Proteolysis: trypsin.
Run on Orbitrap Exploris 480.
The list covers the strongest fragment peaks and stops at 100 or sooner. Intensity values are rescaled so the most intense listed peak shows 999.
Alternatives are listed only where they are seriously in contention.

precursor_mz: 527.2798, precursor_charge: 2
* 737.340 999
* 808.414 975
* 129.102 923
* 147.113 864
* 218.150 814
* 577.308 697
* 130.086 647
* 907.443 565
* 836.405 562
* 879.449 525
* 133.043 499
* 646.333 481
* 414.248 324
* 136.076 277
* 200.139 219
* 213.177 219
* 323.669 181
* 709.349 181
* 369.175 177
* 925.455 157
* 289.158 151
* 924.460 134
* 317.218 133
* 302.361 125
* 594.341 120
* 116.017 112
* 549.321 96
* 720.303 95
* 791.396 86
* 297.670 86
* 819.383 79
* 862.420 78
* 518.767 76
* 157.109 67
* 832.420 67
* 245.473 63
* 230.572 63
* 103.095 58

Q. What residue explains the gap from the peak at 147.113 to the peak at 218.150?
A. The spacing comes out at 71.037. That corresponds to alanine (A), residue mass 71.037.

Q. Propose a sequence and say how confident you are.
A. RSGIYC(cam)VAK [0.99]

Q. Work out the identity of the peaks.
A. 129.102 -> y(1)-H2O; 130.086 -> y(1)-NH3; 133.043 -> immonium C(cam); 136.076 -> immonium Y; 147.113 -> y(1); 200.139 -> y(2)-H2O; 218.150 -> y(2); 289.158 -> b(5) 2+; 317.218 -> y(3); 369.175 -> b(6) 2+; 414.248 -> b(4); 518.767 -> precursor-NH3 2+; 577.308 -> b(5); 709.349 -> a(6); 720.303 -> b(6)-NH3; 737.340 -> b(6); 808.414 -> a(7); 819.383 -> b(7)-NH3; 836.405 -> b(7); 879.449 -> y(8)-H2O; 907.443 -> b(8)

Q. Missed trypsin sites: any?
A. The count is 1, after R1.

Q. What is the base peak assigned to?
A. m/z 737.340 represents b(6), namely the first 6 residues (RSGIYC), charge 1+.